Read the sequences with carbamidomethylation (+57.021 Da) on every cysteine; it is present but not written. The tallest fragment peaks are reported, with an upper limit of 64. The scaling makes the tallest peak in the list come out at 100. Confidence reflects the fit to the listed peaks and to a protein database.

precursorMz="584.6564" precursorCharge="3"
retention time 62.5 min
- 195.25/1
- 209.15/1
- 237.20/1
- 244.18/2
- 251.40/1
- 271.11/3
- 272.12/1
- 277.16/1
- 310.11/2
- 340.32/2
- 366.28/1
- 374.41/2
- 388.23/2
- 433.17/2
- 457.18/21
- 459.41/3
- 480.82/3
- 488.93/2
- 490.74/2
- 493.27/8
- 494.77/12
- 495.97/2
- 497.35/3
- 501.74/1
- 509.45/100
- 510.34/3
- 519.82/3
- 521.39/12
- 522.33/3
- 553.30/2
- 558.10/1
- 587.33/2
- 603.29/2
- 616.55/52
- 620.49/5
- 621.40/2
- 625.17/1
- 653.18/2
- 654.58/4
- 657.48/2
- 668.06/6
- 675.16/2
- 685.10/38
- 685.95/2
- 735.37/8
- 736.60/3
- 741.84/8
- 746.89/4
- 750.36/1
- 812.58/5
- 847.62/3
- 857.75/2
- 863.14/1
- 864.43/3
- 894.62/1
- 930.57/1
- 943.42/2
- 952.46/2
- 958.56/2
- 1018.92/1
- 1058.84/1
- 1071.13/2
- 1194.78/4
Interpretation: [+27.9949]-LELHVDGPPPRPQLR (prob. 0.85)
Monoisotopic mass: 1750.9479 Da
Precursor error: -0.3 ppm
Share of listed intensity explained: 66%
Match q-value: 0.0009
Neutral mass: 1750.947 Da
Stretches of unproven order: L1-E2, V5-D6, P8-R15
Interpreted peaks: 271.11 [b2] | 457.18 [y12^3] | 480.82 [y8^2] | 494.77 [y13^3] | 509.45 [y9^2] | 521.39 [b4] | 522.33 [b4 13C] | 616.55 [y11^2] | 685.10 [y12^2] | 735.37 [b6]

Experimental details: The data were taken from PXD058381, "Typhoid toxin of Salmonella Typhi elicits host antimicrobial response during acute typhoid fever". The sample was prepared from Homo sapiens. Plasma proteomics of human participants challenged with wild-type toxigenic or toxin-negative Salmonella Typhi, compared with uninfected baseline samples. The study asks which host proteins are released in response to typhoid toxin during bacteraemia. Experimental condition: material: blood plasma, immunodepleted of 14 abundant proteins. The protein sample was treated with trypsin for digestion. MS2 spectra: CID, acquired on LTQ Orbitrap Elite. Fragment tolerance: 0.5 m/z.